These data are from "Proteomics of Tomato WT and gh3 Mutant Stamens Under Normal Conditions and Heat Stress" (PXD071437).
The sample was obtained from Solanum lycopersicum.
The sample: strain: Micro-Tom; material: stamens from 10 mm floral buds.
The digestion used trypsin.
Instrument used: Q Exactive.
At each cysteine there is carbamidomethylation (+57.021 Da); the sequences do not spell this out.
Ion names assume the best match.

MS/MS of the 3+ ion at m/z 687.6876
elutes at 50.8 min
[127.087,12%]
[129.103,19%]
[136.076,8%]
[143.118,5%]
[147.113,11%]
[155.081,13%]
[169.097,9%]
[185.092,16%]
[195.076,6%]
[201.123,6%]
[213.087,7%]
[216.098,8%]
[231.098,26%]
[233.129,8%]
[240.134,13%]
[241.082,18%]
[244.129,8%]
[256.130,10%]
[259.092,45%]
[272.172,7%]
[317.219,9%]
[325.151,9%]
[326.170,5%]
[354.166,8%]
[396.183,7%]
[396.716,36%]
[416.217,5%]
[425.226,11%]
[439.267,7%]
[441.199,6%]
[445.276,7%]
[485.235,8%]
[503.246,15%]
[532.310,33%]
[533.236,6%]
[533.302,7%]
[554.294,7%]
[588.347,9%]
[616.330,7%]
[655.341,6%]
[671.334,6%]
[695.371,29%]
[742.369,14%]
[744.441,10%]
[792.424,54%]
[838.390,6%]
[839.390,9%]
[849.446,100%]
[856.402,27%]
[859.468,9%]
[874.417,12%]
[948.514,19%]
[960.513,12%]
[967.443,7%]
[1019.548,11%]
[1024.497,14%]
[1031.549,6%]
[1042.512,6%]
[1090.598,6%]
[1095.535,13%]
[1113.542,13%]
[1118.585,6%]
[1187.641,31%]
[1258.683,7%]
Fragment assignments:
y1 147.11
y3 317.22
y4 445.28
y5 532.31
y6 695.37
y7 792.42
y7^2 396.72
y8 849.45
y8^2 425.23
y9 948.51
y10 1019.55
y11 1090.60
y12 1187.64
y13 1258.68
b2 259.09
b8 874.42
b10 1042.51
b11 1113.54
y1-18 129.10
b2-18 241.08
b3-18 354.17
b4-18 441.20
b8-18 856.40
b10-18 1024.50
b11-18 1095.54
a2 231.10
int(GP-28) 127.09
int(GP) 155.08
int(AP) 169.10
int(IS) 201.12
int(SQ) 216.10
int(APA) 240.13
int(DK) 244.13
int(TDKA) 416.22
int(PYSQG) 533.24
imm. Y 136.08
Proposed peptide: EEISTDKAPAAVGPYSQGIK - almost certain, 99%
PTMs: none
Chemical formula: C90H145N23O32
Monoisotopic mass: 2060.0426 Da
Error: -0.8 ppm
Source protein: Inducible plastid-lipid associated protein (CHRD, A0RZD0)
Location: 52-71
Precursor neutral mass: 2060.041 Da